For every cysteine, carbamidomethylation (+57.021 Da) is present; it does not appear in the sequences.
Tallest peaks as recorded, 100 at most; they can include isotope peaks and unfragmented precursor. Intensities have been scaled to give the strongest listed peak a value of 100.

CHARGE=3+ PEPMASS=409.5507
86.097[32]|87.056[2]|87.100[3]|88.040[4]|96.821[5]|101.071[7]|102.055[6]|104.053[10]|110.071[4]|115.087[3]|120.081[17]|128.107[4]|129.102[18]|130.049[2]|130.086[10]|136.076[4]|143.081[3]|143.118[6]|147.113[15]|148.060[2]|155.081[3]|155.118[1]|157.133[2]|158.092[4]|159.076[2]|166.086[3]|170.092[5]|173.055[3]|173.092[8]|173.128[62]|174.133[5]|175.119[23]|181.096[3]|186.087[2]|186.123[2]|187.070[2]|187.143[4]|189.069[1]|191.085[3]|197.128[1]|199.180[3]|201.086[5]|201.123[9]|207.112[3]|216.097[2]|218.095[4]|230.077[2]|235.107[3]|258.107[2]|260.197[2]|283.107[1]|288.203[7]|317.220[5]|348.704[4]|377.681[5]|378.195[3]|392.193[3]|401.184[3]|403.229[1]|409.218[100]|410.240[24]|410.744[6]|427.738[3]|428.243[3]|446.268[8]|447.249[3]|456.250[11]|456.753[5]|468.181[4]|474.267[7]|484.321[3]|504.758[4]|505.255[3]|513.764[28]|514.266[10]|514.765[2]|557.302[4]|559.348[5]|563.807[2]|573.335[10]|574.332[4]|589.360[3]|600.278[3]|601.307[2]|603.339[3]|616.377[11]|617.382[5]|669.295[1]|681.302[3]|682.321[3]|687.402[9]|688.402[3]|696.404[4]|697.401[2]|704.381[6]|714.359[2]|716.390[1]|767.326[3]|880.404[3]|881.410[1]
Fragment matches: 409.218 = GTHI internal; 173.128 = a2; 86.097 = imm L/I; 513.764 = y10++; 129.102 = y1-H2O; 147.113 = y1; 456.250 = y9++; 514.266 = y10++ isotope; 130.086 = y1-NH3; 201.123 = b2; 446.268 = y4; 102.055 = imm E; 559.348 = y5; 456.753 = y9++ isotope; 174.133 = a2 isotope; 317.220 = y3; 88.040 = imm D; 696.404 = y6; 110.071 = imm H; 348.704 = y6++; 504.758 = y10-H2O++; 427.738 = y8++; 505.255 = y10-H2O++ isotope; 428.243 = y8++ isotope; 87.100 = imm L/I isotope; 447.249 = y9-H2O++; 514.765 = y10++ 2nd isotope; 260.197 = y2; 216.097 = GGT internal; 697.401 = y6 isotope; 230.077 = DGG internal
ID: TVDGGTHIEGLK
Certainty: 99%
Modified residues: none
Molecular formula: C52H87N15O19
Intensity explained: 54%
Backbone bonds with an ion: 9 of 11

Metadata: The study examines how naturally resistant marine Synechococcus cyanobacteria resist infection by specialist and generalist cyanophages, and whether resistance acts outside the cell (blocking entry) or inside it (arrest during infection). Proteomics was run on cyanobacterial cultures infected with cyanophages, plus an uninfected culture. Conditions of this sample: organism: Synechococcus; treatment: cyanophage infection. Protease: trypsin. Note that the data were acquired on Q Exactive with HCD fragmentation.